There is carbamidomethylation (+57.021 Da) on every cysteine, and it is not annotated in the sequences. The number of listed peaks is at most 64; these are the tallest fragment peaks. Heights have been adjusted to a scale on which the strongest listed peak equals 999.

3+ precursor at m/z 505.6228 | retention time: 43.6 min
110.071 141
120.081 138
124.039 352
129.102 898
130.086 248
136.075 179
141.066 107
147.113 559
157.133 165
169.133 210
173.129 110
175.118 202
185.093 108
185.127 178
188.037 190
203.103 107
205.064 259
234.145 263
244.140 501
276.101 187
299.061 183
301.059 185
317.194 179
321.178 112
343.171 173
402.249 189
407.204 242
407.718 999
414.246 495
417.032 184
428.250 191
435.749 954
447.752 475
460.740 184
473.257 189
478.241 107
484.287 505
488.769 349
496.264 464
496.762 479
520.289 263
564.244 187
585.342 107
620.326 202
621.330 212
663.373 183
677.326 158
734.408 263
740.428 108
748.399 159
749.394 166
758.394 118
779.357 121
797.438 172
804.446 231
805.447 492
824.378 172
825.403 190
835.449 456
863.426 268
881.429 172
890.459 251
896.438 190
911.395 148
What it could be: {"KVAGQPVTATGAISSK": "fairly confident"}
Modified residues: none
Share of listed intensity explained: 21%
Cleavages seen: 7 of 15
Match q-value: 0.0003
Neutral mass: 1513.847 Da
Peak labels: y1-H2O (129.102); y1-NH3 (130.086); y1 (147.113); y2 (234.145); y3 (321.178); b5 (484.287); y7 (663.373); y8 (734.408); y9 (835.449)

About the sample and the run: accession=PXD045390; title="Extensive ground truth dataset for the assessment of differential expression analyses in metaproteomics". The digest was prepared with trypsin. Measured on Orbitrap Exploris 480 (HCD).